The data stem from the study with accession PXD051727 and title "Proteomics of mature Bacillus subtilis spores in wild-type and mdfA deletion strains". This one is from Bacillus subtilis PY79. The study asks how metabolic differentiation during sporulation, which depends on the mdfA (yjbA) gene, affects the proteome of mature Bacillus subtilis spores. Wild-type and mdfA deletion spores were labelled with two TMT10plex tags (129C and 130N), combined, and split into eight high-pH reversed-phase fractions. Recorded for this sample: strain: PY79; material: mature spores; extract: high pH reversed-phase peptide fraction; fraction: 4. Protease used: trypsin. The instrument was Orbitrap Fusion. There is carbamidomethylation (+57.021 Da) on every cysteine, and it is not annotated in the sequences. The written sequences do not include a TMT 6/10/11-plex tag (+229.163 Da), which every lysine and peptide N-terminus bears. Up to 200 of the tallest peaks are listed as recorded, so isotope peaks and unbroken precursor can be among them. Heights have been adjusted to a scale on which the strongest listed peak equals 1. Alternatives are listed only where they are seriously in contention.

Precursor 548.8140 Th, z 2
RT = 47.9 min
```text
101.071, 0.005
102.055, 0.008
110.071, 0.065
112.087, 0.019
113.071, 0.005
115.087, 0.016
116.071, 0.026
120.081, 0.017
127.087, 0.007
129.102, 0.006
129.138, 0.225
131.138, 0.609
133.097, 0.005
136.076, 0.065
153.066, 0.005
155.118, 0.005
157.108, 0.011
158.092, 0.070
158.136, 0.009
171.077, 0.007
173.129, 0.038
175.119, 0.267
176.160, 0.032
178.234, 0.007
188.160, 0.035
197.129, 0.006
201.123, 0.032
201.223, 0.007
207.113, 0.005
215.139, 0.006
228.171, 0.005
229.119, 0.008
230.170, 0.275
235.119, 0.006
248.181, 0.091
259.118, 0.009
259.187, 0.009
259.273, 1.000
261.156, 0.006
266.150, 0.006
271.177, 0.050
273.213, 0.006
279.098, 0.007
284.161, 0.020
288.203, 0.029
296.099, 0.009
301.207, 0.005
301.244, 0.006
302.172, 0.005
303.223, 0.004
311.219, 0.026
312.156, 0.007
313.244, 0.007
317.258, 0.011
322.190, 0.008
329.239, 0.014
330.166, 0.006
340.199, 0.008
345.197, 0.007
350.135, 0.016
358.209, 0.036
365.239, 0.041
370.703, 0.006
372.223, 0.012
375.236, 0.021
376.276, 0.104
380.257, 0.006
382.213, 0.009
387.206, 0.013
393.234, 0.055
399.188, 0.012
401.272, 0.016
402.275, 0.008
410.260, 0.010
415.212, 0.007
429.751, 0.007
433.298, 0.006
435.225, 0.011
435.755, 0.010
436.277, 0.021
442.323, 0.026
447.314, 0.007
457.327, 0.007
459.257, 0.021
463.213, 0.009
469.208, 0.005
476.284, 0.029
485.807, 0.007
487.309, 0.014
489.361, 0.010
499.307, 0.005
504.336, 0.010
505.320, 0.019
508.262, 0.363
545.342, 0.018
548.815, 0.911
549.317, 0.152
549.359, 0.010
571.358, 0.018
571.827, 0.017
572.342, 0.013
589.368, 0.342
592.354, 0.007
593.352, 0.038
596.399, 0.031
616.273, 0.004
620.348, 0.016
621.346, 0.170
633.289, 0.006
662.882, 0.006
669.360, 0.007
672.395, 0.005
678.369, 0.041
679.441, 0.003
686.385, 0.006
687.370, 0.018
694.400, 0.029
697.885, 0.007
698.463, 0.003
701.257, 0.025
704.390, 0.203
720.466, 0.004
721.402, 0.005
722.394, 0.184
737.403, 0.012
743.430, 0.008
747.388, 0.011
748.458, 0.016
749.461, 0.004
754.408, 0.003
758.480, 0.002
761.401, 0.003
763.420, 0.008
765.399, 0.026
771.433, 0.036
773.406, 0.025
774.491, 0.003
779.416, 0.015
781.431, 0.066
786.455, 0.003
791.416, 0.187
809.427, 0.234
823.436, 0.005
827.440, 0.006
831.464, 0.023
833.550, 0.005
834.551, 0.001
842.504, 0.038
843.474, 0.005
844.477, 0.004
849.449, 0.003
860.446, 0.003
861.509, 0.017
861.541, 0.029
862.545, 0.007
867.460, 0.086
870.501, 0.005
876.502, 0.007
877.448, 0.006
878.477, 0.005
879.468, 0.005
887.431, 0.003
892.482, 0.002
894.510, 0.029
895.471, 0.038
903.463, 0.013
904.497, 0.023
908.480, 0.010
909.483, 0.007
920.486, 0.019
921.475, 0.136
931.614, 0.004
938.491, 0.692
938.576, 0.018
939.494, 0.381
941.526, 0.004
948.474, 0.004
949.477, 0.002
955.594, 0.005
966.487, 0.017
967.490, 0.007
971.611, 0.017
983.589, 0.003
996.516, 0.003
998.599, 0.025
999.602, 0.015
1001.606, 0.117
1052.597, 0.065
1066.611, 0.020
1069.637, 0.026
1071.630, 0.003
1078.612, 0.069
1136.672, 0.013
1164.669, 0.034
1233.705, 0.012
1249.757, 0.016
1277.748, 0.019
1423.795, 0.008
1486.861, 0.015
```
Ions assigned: imm(R-NH3) 112.087, reporter 129.138, reporter 131.138, imm(Y) 136.076, y1-H2O 157.108, y1-NH3 158.092, y1 175.119, cleaved tag 230.170, y2-NH3 271.177, internal-LTS-H2O 284.161, y2 288.203, internal-LTS 302.172, internal-DLT-H2O 312.156, internal-DLT 330.166, y3-NH3 358.209, a1 365.239, y3 375.236, b1 393.234, y4-NH3 459.257, y4 476.284, b2 508.262, precursor 2+ 548.815, precursor 2+ isotope 549.317, y5-H2O 571.358, y5-NH3 572.342, y5 589.368, a3 593.352, b3 621.346, y6-H2O 686.385, y6-NH3 687.370, a4 694.400, y6 704.390, b4 722.394, a5 781.431, b5-H2O 791.416, b5 809.427, b6-H2O 904.497
Proposed peptide: YDLTSLR (99%)
Chemical formula: C46[13C]4H82N11[15N]O15; Error: +0.7 ppm; Intensity explained: 52%; Bonds covered: 6 of 6; Source protein: Acetyl-coenzyme A synthetase (acsA, P39062); Observed mass: 1095.613 Da; Order not fixed by the main ion series: none